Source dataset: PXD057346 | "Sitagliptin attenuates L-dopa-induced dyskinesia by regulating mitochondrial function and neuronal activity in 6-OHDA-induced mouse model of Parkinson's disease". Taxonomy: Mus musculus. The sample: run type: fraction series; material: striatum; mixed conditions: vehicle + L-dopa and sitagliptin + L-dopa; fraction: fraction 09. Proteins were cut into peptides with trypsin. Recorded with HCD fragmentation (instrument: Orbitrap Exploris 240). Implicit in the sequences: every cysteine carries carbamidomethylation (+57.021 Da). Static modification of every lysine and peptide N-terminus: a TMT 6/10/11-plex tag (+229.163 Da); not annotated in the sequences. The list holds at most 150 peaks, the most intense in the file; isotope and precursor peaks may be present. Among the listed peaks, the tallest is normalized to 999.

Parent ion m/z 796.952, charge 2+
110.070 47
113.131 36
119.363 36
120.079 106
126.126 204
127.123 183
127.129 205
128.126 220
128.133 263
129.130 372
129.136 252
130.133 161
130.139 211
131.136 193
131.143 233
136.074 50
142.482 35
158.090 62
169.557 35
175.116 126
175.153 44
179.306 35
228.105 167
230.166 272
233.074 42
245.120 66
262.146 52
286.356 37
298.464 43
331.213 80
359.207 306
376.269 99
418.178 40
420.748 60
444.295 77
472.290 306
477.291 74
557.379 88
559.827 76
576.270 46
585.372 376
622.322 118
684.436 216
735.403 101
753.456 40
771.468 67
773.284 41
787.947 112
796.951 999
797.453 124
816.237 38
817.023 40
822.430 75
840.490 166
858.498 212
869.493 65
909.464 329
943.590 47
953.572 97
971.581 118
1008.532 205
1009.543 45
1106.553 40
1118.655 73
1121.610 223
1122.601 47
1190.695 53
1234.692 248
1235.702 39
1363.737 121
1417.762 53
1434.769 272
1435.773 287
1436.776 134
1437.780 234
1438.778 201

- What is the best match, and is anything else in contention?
  - ELLVSSIFAAASR: very strong, 99%

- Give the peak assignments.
  p++ (796.95); b(3)+ (585.37); reporter ion (129.13); y(9)+ (909.46); b(1)+ (359.21); b(2)+ (472.29); whole tag (230.17); reporter ion (128.13); reporter ion (129.14); y(12)+ (1234.69); reporter ion (131.14); y(11)+ (1121.61); reporter ion (128.13); b(4)+ (684.44); b(6)+ (858.50); reporter ion (130.14); reporter ion (127.13); y(10)+ (1008.53); reporter ion (126.13); reporter ion (131.14); reporter ion (127.12); b(6)-H2O+ (840.49); reporter ion (130.13); y(1)+ (175.12); p++ isotope (797.45); y(6)+ (622.32); b(7)+ (971.58); p-H2O++ (787.95); imm F (120.08); y(7)+ (735.40); b(7)-H2O+ (953.57); a(3)+ (557.38); a(1)+ (331.21); a(2)+ (444.30); y(8)+ (822.43); b(8)+ (1118.66); b(5)+ (771.47); y(2)-NH3+ (245.12); y(1)-NH3+ (158.09); y(2)+ (262.15); a(7)+ (943.59); y(10)+ isotope (1009.54); b(5)-H2O+ (753.46); y(12)+ isotope (1235.70)

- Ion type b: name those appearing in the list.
  b1, b2, b3, b4, b5, b6, b7 and b8.